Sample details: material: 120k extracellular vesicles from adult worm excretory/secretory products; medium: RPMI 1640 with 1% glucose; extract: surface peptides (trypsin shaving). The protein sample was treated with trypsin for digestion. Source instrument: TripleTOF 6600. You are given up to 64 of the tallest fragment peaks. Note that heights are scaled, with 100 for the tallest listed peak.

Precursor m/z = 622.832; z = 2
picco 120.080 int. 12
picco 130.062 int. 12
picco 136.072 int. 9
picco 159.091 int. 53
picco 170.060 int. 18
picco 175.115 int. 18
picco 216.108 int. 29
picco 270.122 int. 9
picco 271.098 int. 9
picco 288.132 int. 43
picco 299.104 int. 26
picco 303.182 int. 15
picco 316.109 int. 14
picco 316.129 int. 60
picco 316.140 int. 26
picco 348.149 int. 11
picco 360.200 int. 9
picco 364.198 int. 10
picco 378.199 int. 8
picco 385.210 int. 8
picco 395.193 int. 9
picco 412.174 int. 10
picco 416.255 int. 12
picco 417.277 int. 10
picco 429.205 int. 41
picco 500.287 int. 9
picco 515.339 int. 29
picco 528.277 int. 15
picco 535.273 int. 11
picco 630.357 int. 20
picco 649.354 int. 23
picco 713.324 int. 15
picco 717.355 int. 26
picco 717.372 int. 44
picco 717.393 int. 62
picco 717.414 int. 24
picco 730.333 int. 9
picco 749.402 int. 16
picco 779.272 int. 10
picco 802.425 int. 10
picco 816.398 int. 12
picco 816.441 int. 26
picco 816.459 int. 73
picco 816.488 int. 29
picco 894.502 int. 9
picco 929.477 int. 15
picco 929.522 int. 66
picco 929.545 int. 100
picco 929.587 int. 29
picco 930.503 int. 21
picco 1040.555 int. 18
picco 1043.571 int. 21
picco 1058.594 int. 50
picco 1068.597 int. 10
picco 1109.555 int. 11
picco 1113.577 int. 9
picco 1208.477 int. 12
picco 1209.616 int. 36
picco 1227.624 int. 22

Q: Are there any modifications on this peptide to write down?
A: Nope.

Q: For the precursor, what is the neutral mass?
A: In daltons, 1243.649, from (m/z − 1.00728) × 2.

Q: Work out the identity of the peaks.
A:
  303.182 y2
  416.255 y3
  515.339 y4
  630.357 y5
  717.393 y6
  816.459 y7
  929.545 y8
  1058.594 y9
  316.129 b2
  429.205 b3
  528.277 b4
  730.333 b6
  1040.555 y9-H2O
  288.132 a2
  500.287 a4
  159.091 immonium W

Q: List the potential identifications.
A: WELVSDVLQR
How sure: firm
Alternatives: none

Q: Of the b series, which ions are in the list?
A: b2, b3, b4 and b6.

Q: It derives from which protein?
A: FF domain protein (T265_15534, A0A074YXC9), residues 707 to 716 (shared; other genes: 1).